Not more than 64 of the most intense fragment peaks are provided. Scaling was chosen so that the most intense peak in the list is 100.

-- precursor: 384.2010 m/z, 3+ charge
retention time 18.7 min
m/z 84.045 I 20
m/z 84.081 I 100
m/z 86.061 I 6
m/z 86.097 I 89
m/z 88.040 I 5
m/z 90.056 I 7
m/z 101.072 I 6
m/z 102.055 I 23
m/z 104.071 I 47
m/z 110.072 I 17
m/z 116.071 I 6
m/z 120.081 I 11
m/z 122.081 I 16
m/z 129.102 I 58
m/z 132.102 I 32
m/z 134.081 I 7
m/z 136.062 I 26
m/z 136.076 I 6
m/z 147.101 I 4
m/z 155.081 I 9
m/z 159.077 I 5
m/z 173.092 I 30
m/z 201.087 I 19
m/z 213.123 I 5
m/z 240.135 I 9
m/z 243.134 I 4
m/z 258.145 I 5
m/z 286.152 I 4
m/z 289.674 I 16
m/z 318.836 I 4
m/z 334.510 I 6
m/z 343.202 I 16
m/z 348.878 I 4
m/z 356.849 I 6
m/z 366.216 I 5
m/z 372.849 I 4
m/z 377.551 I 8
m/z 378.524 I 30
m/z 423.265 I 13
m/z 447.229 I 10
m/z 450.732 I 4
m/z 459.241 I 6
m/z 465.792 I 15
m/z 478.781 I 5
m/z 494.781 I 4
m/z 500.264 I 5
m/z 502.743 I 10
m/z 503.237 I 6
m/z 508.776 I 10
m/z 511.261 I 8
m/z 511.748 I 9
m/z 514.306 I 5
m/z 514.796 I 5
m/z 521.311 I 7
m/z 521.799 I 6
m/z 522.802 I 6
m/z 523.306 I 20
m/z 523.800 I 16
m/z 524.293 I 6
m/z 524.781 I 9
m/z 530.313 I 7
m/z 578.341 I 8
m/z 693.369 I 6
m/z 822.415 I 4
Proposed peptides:
* KEAEDGFRKA [0.99]
Explained intensity: 31% | Backbone bonds with an ion: 6 of 9 | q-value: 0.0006 | Measured neutral mass: 1149.581 Da
Annotated peaks: 90.06 [y(1)], 578.34 [y(5)], 289.67 [y(5)^2], 693.37 [y(6)], 822.42 [y(7)], 447.23 [y(8)^2], 511.75 [y(9)^2], 258.15 [b(2)], 502.74 [y(9)-H2O^2], 503.24 [y(9)-NH3^2], 240.14 [b(2)-H2O], 378.52 [prec-NH3^3], 84.05 [Imm-E-H2O], 84.08 [Imm-K-NH3], 88.04 [Imm-D], 102.06 [Imm-E], 120.08 [Imm-F]

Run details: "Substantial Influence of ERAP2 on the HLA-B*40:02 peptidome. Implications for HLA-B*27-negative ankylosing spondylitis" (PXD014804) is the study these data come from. The biological source of the sample is Homo sapiens. The sample: strain: HMy2.C1R transfected with HLA-B*40:02; material: B lymphoblastoid cells; extract: HLA class I-bound peptides (W6/32 immunoaffinity, acid elution). Proteolytic digestion was not part of the sample preparation. MS2 spectra: HCD, acquired on Q Exactive.